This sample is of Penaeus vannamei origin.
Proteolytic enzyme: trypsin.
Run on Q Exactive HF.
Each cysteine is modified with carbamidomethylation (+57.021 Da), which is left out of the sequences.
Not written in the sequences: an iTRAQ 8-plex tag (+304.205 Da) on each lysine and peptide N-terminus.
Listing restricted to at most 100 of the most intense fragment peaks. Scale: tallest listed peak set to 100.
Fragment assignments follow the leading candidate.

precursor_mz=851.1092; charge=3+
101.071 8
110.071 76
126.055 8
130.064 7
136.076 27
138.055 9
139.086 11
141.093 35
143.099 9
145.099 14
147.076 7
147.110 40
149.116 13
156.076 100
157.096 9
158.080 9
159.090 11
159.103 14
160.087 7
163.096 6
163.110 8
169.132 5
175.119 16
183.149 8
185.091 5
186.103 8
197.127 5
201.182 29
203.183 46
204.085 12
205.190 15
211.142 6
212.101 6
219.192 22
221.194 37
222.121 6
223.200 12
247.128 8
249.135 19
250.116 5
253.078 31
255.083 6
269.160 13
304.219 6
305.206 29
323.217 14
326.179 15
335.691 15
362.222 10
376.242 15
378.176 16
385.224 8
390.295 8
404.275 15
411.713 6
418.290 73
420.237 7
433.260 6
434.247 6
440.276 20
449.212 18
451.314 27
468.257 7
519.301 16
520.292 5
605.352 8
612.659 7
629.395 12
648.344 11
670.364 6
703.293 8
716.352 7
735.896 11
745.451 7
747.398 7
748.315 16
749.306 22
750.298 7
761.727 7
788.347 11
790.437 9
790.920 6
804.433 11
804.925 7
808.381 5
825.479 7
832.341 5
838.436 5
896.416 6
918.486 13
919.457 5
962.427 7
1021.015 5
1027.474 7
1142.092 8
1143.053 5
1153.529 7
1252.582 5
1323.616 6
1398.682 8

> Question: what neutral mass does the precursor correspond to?
Taking the proton mass 1.00728 off the m/z and then multiplying by 3 gives 2550.306 Da.

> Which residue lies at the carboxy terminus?
That is histidine (H).

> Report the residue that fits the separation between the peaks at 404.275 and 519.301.
Between the peaks lies a gap of 115.026, matching aspartate (D), for which the residue mass is 115.027.

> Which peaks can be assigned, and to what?
110.071: imm(H)
156.076: y1
159.090: imm(W)
269.160: y2
326.179: y3
404.275: b1
519.301: b2
605.352: b5^2
670.364: b6-17^2
716.352: y6
735.896: b7^2
804.433: b8^2
918.486: b10^2
1142.092: b14^2

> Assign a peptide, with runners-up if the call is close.
VDKEEFNHLDFGWGIH 99%

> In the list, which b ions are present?
b1, b2, b5, b7, b8, b10 and b14.

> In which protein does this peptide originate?
Lipase (C7M84_011205, A0A423T227), residues 395 to 410 (not unique: other genes encoding it, 1).